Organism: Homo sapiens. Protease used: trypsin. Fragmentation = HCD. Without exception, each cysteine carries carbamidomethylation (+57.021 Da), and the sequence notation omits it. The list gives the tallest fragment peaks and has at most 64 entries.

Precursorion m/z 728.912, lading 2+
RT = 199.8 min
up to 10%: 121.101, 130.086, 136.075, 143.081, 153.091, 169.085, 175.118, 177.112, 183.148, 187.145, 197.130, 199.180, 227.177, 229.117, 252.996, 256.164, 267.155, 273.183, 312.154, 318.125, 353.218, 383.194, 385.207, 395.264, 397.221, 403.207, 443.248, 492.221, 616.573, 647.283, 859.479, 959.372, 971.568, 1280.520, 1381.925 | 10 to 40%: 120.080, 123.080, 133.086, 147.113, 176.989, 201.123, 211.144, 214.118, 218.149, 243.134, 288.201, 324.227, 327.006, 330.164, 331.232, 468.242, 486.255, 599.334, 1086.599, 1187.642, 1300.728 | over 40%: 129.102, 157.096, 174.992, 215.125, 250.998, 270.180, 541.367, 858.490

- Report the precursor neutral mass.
  The m/z less the proton mass (1.00728), all multiplied by 2, is 1455.809 Da.

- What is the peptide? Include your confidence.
  (+43.01)-ILTDIMWPIIAK - confident

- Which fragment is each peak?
    157.096 b1
  541.367 y5
  129.102 a1
  270.180 b2
  858.490 y7
  330.164 internal LTD
  1086.599 y9
  486.255 b4
  1187.642 y10
  147.113 y1
  468.242 b4-H2O
  218.149 y2
  599.334 b5
  1300.728 y11
  331.232 y3
  324.227 internal PII
  211.144 internal PI
  201.123 y2-NH3
  443.248 internal LTDI
  353.218 b3-H2O
  183.148 internal PI-CO
  318.125 internal MW
  971.568 y8
  397.221 internal WPI
  312.154 internal LTD-H2O
  229.117 internal DI
  395.264 internal PIIA
  130.086 y1-NH3

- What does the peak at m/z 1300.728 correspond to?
  The peak at m/z 1300.728 is the ion y11, which here means the last 11 residues (LTDIMWPIIAK), charge 1+.

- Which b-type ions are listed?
  b1, b2, b4 and b5.

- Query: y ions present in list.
  y1, y2, y3, y5, y7, y8, y9, y10 and y11.